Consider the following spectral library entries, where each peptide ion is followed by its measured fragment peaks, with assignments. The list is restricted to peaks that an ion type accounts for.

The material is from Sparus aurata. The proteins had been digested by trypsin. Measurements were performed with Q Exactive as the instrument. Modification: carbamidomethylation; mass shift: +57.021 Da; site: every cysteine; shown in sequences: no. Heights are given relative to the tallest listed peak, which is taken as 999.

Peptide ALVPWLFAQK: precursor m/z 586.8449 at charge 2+
84.045|95 Imm-Q-NH3
84.081|133 Imm-K-NH3
86.097|999 Imm-L/I
101.071|76 Imm-Q
120.080|282 Imm-F
129.102|161 y1-H2O
130.086|68 y1-NH3
147.112|132 y1
157.133|374 a2
159.091|61 Imm-W
169.133|53 internal-VP-CO
185.128|612 b2
197.127|46 internal-VP
233.164|28 internal-LF-CO
256.143|111 internal-PW-CO
257.160|26 y2-H2O
258.144|53 y2-NH3
261.159|28 internal-LF
275.170|36 y2
284.138|194 internal-PW
284.196|44 b3
329.179|19 y3-NH3
346.207|74 y3
397.222|116 internal-PWL
445.248|211 y7++
493.275|131 y4
544.290|45 internal-PWLF
606.358|151 y5
615.326|49 internal-PWLFA
792.437|97 y6
889.488|258 y7
Match confidence: secure

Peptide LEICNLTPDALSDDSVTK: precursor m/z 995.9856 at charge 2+
147.112|64 y1
199.107|62 internal-TP
215.138|121 a2
228.133|45 internal-NL
243.133|335 b2
248.159|80 y2
274.120|74 internal-IC
275.080|117 internal-CN
284.123|66 internal-PDA
356.216|67 b3
388.163|201 internal-ICN
434.258|83 y4
489.211|62 internal-CNLT
501.248|52 internal-ICNL
516.247|42 b4
549.286|91 y5
599.266|36 internal-PDALSD
602.292|62 a5
613.261|80 b5-NH3
630.289|97 b5
664.314|44 y6
715.379|36 a6
726.347|34 b6-NH3
743.372|66 b6
751.343|145 y7
827.393|72 b7-NH3
844.421|43 b7
864.433|65 y8
935.465|132 y9
1050.495|53 y10
1129.532|80 y11-H2O
1147.543|999 y11
1248.591|489 y12
1361.677|109 y13
1475.716|123 y14
1635.743|64 y15
Match confidence: secure